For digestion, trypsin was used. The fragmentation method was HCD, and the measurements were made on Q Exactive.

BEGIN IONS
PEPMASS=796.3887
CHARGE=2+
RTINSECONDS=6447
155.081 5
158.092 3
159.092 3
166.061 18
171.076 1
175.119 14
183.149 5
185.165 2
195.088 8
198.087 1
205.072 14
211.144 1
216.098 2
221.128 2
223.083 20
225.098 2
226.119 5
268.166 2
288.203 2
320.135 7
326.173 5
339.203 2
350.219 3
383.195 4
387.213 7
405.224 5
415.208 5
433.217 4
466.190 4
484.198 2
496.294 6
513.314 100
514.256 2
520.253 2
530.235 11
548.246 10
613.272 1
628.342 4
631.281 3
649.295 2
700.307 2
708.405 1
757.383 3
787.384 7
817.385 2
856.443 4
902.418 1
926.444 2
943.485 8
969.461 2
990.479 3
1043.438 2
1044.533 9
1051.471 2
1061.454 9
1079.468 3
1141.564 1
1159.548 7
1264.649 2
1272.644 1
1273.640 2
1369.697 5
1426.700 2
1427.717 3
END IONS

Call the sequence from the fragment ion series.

Converting the precursor at m/z 796.3887 (2+) to neutral mass gives 1590.763 Da.

y series from the C-terminal end, starting value H2O + H+ (19.018):
y1 175.119: +156.101 = R
y2 288.203: +113.084 = L/I
y4 513.314: +225.111 = a gap (could be P + Q, in either order)
y5 628.342: +115.028 = D
y6 757.383: +129.041 = E
y8 943.485: +186.102 = a gap (could be S + V, in either order)
y9 1044.533: +101.048 = T
y10 1159.548: +115.015 = D
y11 1272.644: +113.096 = L/I
y12 1369.697: +97.053 = P
How far from the last y ion to MH+? 222.07 = a gap that this step does not resolve

Here is the b series, read from the N-terminus and starting from a proton (1.007):
b1 166.061: +165.054 = H with the terminal +27.99
b2 223.083: +57.022 = G
b3 320.135: +97.052 = P
b4 433.217: +113.082 = L/I
b5 548.246: +115.029 = D
b6 649.295: +101.049 = T
b? 1079.468: +430.173 = a gap that this step does not resolve

So far the sequence reads (fo)-HGPLDT(186.102 Da)ED(225.111 Da)LR, with masses in place of the unread parts. L stands for leucine or isoleucine, which have the same mass.

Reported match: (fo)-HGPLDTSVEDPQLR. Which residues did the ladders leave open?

186.102 = SV (calculated 186.100)
225.111 = PQ (calculated 225.111)
The peptide's calculated mass is 1590.764 Da.

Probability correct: 90%
Assignments:
155.081,internal-GP
158.092,y1-NH3
166.061,b1
175.119,y1
183.149,internal-PL-CO
195.088,a2
205.072,b2-H2O
211.144,internal-PL
223.083,b2
226.119,internal-PQ
268.166,internal-GPL
288.203,y2
320.135,b3
326.173,internal-PLD
339.203,internal-PQL
383.195,internal-GPLD
405.224,a4
415.208,b4-H2O
433.217,b4
513.314,y4
514.256,y9-NH3++
520.253,a5
530.235,b5-H2O
548.246,b5
628.342,y5
631.281,b6-H2O
649.295,b6
757.383,y6
787.384,precursor-H2O++
817.385,b8-H2O
943.485,y8
1044.533,y9
1051.471,a10
1061.454,b10-H2O
1079.468,b10
1159.548,y10
1272.644,y11
1369.697,y12